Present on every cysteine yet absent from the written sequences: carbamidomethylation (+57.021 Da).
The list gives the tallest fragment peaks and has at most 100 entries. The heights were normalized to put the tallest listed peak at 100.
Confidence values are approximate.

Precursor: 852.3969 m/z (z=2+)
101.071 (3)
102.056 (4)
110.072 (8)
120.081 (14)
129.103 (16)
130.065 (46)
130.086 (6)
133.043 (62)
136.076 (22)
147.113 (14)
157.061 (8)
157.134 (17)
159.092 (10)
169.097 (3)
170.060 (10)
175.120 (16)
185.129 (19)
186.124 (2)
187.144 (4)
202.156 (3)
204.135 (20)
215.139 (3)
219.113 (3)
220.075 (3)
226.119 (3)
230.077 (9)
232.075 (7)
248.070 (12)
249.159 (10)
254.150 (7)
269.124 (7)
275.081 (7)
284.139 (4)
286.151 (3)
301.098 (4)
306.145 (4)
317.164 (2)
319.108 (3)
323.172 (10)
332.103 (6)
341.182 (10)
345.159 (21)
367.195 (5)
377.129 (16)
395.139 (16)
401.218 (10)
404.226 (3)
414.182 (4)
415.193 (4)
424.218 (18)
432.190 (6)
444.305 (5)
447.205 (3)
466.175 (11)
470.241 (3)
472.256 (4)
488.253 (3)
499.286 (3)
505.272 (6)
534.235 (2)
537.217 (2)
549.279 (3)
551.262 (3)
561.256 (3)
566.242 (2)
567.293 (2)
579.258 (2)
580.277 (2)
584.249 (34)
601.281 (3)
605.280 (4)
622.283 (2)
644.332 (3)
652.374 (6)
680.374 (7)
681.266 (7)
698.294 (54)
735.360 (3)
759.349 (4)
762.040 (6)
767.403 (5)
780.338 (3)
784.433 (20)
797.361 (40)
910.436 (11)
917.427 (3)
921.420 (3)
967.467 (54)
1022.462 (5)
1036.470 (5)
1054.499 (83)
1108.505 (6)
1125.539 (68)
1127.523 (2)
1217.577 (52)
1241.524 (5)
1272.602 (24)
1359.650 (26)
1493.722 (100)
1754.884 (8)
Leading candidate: LACSFASGLVNCGYGK - 99%
Modified residues: only the fixed ones; Calculated mass: 1702.7807 Da; Precursor mass error: -0.9 ppm; Matched intensity: 61%; Backbone bonds with an ion: 14 of 15; Protein: 26S proteasome regulatory non-ATPase subunit (Tb03.5L5.730, Q580S3); Protein positions: 358-373; Taxon: Trypanosoma brucei; Precursor neutral mass: 1702.779 Da; Residues the ladder does not order: L1-A2
Peaks accounted for:
| m/z | ion |
|---|---|
| 147.113 | y1 |
| 204.135 | y2 |
| 367.195 | y3 |
| 424.218 | y4 |
| 584.249 | y5 |
| 698.294 | y6 |
| 797.361 | y7 |
| 910.436 | y8 |
| 967.467 | y9 |
| 1054.499 | y10 |
| 1125.539 | y11 |
| 1272.602 | y12 |
| 1359.650 | y13 |
| 185.129 | b2 |
| 345.159 | b3 |
| 432.190 | b4 |
| 579.258 | b5 |
| 129.103 | y1-H2O |
| 130.086 | y1-NH3 |
| 186.124 | y2-H2O |
| 681.266 | y6-NH3 |
| 780.338 | y7-NH3 |
| 1108.505 | y11-NH3 |
| 414.182 | b4-H2O |
| 561.256 | b5-H2O |
| 157.134 | a2 |
| 317.164 | a3 |
| 551.262 | a5 |
| 219.113 | int(FA) |
| 220.075 | int(CS-CO) |
| 232.075 | int(AC) |
| 248.070 | int(CS) |
| 275.081 | int(NC) |
| 301.098 | int(ACS-H2O) |
| 306.145 | int(SFA) |
| 319.108 | int(ACS) |
| 332.103 | int(NCG) |
| 377.129 | int(CSF-H2O) |
| 395.139 | int(CSF) |
| 466.175 | int(ACSF) |
| 120.081 | imm F |
| 133.043 | imm C(cam) |
| 136.076 | imm Y |

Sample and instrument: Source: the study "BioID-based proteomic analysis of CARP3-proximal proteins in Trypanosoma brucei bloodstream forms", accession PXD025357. organism=Trypanosoma brucei. Sample details: material: cells; time: bloodstream form. The proteins were cleaved with trypsin. The instrument was Q Exactive. The software merged each recognised isotope cluster into one peak at charge 1.